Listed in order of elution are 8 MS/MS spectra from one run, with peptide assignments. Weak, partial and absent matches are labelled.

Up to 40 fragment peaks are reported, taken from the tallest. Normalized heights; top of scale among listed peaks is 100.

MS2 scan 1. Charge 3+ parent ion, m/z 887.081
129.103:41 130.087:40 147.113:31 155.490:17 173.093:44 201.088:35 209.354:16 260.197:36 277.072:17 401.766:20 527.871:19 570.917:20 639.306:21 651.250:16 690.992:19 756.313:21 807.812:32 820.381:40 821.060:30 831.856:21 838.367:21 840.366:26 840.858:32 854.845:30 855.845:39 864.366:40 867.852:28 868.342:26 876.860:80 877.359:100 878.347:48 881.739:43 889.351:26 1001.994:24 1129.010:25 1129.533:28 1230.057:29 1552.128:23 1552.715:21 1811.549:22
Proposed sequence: no peptide assigned

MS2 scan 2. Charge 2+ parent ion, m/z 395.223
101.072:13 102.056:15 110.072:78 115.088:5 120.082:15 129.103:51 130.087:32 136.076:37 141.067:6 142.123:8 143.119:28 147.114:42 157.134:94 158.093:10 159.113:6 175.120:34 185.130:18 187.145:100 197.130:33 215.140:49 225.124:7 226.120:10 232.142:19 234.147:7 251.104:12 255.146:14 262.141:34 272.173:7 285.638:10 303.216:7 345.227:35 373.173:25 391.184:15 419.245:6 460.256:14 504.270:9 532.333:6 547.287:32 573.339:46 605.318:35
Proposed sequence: AITLEDK, 0.90
Elemental formula: C34H60N8O13 | Monoisotopic mass: 788.4280 Da | Bond coverage: 5 of 6 | Protein match: Heat shock protein 60, mitochondrial (HSP60, O74261)
Identified fragments:
102.056 imm. E
129.103 y1-H2O
130.087 y1-NH3
147.114 y1
157.134 a2
185.130 b2
262.141 y2
373.173 y3-H2O
391.184 y3
504.270 y4
605.318 y5

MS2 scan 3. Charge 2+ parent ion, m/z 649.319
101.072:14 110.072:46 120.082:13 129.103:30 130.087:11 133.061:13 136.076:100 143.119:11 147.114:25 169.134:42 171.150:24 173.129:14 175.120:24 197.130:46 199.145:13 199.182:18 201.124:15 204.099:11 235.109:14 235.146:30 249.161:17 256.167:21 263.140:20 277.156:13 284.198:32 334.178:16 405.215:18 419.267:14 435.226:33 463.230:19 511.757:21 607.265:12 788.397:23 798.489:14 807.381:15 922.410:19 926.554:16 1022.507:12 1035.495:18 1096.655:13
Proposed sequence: VYLDSIC(cam)SQGR, 0.85
Elemental formula: C54H88N16O19S | Monoisotopic mass: 1296.6132 Da | Bond coverage: 5 of 10 | Protein match: Tryptophan--tRNA ligase, mitochondrial (MSW1, Q5AG80)
Identified fragments:
101.072 imm. Q
136.076 imm. Y
175.120 y1
235.146 a2
263.140 b2
607.265 y5
807.381 y7
922.410 y8
1035.495 y9

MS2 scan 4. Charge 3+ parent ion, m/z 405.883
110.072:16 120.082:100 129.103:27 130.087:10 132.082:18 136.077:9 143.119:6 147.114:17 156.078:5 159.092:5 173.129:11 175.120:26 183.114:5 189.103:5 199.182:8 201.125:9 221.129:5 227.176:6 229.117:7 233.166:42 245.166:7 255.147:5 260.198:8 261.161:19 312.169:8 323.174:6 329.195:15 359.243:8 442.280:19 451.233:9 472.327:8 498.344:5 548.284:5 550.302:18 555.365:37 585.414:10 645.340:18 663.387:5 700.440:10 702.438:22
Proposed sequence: not identified

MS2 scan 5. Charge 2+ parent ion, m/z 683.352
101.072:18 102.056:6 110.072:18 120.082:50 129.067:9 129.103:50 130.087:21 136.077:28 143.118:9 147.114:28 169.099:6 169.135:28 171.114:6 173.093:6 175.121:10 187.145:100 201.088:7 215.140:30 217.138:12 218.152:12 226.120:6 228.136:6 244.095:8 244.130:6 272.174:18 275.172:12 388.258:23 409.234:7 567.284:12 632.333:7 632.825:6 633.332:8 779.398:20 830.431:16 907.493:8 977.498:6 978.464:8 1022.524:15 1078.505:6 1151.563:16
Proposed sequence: QNKIYSEDLQK, 0.55 / TINEQIDYELK, 0.05
Identified fragments (top candidate):
101.072 a1
102.056 imm. E
129.103 y1-H2O
130.087 y1-NH3
136.077 imm. Y
147.114 y1
275.172 y2
388.258 y3
632.333 y5
977.498 y8-H2O
978.464 b8

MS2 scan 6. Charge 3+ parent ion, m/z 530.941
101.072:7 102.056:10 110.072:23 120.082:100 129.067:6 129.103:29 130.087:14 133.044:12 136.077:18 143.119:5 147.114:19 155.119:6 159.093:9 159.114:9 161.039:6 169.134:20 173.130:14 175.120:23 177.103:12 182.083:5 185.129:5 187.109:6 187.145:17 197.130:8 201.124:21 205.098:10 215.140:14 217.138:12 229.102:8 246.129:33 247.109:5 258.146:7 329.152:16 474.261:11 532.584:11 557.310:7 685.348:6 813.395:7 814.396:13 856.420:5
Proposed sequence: SKPMKYHMIDVNK, 0.45 / C(cam)LSLLFHQDSLEK at M+1, 0.20
Identified fragments (top candidate):
110.072 imm. H
129.103 y1-H2O
130.087 y1-NH3
136.077 imm. Y
147.114 y1
856.420 y7

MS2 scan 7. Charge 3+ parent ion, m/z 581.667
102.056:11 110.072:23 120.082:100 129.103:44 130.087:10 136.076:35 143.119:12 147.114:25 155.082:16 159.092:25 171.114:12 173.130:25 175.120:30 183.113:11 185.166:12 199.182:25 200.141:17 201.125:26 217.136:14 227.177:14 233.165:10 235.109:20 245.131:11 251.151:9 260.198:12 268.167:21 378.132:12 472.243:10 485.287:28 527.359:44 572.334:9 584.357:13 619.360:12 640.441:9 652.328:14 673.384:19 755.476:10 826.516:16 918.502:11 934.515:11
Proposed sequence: unidentified

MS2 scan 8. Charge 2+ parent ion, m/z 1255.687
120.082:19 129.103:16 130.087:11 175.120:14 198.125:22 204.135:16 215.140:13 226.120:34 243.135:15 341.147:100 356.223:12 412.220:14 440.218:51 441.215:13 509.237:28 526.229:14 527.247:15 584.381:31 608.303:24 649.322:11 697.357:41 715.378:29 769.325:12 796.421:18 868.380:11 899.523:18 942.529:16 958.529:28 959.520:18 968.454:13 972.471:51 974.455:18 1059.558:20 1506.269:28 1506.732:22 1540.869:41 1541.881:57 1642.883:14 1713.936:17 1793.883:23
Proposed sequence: ELILFNNPIVQTNDPAEIQTIK, 0.35 / FLDEPIQELIERIPNLSNELK, 0.10
Identified fragments (top candidate):
120.082 imm. F
129.103 y1-H2O
130.087 y1-NH3
215.140 a2
243.135 b2
356.223 b3
584.381 y5-H2O
899.523 y8

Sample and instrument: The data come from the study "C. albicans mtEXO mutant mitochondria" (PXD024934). organism=Candida albicans. Conditions of this sample: material: isolated mitochondria; extract: FASP trypsin digest. Enzyme: trypsin. Note that the data were acquired on LTQ Orbitrap Elite with HCD fragmentation.